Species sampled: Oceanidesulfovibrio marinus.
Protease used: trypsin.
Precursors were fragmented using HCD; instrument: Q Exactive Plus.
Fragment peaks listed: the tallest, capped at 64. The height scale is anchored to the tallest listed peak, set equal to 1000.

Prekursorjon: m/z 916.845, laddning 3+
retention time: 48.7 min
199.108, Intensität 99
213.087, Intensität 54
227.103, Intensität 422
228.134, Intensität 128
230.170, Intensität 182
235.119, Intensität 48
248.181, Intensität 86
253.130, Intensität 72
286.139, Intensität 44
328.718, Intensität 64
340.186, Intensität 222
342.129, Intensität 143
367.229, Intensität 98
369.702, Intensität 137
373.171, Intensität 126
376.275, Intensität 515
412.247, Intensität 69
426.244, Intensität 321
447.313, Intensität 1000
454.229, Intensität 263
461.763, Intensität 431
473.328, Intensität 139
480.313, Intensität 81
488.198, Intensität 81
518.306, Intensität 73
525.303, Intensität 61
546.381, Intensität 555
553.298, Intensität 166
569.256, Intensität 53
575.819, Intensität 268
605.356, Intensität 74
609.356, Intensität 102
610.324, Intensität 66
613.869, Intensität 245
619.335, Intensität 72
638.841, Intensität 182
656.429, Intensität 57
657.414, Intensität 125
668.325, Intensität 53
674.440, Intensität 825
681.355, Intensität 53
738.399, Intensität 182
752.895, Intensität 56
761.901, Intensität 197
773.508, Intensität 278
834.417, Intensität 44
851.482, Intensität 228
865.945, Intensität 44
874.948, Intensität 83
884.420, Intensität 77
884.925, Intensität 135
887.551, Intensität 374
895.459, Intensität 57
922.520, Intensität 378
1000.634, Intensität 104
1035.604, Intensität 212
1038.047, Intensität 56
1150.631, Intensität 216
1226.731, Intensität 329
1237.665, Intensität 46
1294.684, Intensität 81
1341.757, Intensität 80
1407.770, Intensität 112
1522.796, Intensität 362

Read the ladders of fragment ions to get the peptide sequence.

The neutral mass calculated from the precursor m/z 916.845 and charge 3+ is 2747.513 Da.

Starting from water plus a proton (19.018), the y series reads from the C-terminus:
y1 376.275: +357.257 = K(+229.16)
y2 447.313: +71.038 = A
y3 546.381: +99.068 = V
y4 674.440: +128.059 = Q
y5 773.508: +99.068 = V
y6 887.551: +114.043 = N
y7 1000.634: +113.083 = L/I
y9 1226.731: +226.097 = a gap that may be E + P (this step gives no order)
y10 1341.757: +115.026 = D
What is left from the last y ion to MH+: 1406.76 = a stretch of undetermined residues

b ladder, starting at 1.007 for a proton, read from the N-terminus:
b1 367.229: +366.222 = H with the terminal +229.16
b2 480.313: +113.084 = L/I
b3 609.356: +129.043 = E
b4 738.399: +129.043 = E
b5 851.482: +113.083 = L/I
b6 922.520: +71.038 = A
b7 1035.604: +113.084 = L/I
b8 1150.631: +115.027 = D
b9 1237.665: +87.034 = S
b10 1294.684: +57.019 = G
b11 1407.770: +113.086 = L/I
b12 1522.796: +115.026 = D

Combined: (+229.16)-HLEELALDSGLD[gap 226.097]LNVQVAK(+229.16). These steps give only the mass of each gap. L is written for L/I.

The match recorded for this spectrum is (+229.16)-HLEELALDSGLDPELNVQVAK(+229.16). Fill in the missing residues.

- PE: calculated 226.095, observed 226.097
Total: 2747.511 Da calculated, 2747.513 Da from the precursor.

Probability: 99%
Assigned peaks:
ion	m/z
int(PE-CO)	199.108
int(DP)	213.087
int(PE)	227.103
int(LN)	228.134
cleaved tag	230.170
int(GLD)	286.139
int(PEL)	340.186
int(DPE)	342.129
b1	367.229
b4(2+)	369.702
int(LDSG)	373.171
y1	376.275
b5(2+)	426.244
y2	447.313
int(PELN)	454.229
b6(2+)	461.763
b2	480.313
b7(2+)	518.306
y3	546.381
int(PELNV)	553.298
b8(2+)	575.819
y9-NH3(2+)	605.356
b3	609.356
b9-H2O(2+)	610.324
y9(2+)	613.869
b9(2+)	619.335
b10-H2O(2+)	638.841
y4-H2O	656.429
y4-NH3	657.414
y4	674.440
int(PELNVQ)	681.355
b4	738.399
b12-H2O(2+)	752.895
b12(2+)	761.901
y5	773.508
b5	851.482
b14-H2O(2+)	865.945
b14(2+)	874.948
y6	887.551
b6	922.520
y7	1000.634
b7	1035.604
b17(2+)	1038.047
b8	1150.631
y9	1226.731
b9	1237.665
b10	1294.684
y10	1341.757
b11	1407.770
b12	1522.796